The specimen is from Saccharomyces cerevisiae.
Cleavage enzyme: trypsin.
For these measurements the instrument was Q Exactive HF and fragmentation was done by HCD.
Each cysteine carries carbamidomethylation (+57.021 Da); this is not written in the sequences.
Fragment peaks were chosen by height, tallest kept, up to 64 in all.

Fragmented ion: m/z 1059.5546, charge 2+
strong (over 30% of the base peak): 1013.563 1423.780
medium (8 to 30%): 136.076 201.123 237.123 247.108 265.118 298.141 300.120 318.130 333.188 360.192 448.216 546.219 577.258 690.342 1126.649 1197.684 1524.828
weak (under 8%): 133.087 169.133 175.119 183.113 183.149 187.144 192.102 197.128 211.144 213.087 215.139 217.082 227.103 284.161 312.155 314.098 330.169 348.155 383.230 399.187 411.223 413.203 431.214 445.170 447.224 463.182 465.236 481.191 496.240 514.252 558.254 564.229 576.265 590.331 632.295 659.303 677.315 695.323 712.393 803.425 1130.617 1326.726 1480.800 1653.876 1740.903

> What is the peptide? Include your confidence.
YTISETPEALPILLEDASR
Certainty: 99%

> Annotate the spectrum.
Y immonium (136.076), y1 (175.119), int(IS-18) (183.113), int(LP-28) (183.149), int(TI-28) (187.144), int(TI-18) (197.128), int(IS) (201.123), int(LP) (211.144), int(TI) (215.139), int(SE) (217.082), int(PE) (227.103), a2 (237.123), b2-18 (247.108), b2 (265.118), int(PEA) (298.141), int(SET-18) (300.120), int(ISE-18) (312.155), int(SET) (318.130), int(ISE) (330.169), y3 (333.188), b3-18 (360.192), int(TPEA) (399.187), int(PEAL) (411.223), int(TISE) (431.214), b4-18 (447.224), y4 (448.216), b4 (465.236), b5-18 (576.265), y5 (577.258), b6-18 (677.315), y6 (690.342), b6 (695.323), y13^2+ (712.393), y7 (803.425), y9 (1013.563), y10 (1126.649), y11 (1197.684), y12 (1326.726), y13 (1423.780), y14 (1524.828), y15 (1653.876), y16 (1740.903)

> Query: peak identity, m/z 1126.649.
The m/z 1126.649 peak is y10, meaning the last 10 residues (LPILLEDASR), charge 1+.

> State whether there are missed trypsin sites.
None were missed.

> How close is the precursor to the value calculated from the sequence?
The mass error is +2.6 ppm, as the calculated m/z is 1059.5519.

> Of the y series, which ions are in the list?
y1, y3, y4, y5, y6, y7, y9, y10, y11, y12, y13, y14, y15 and y16.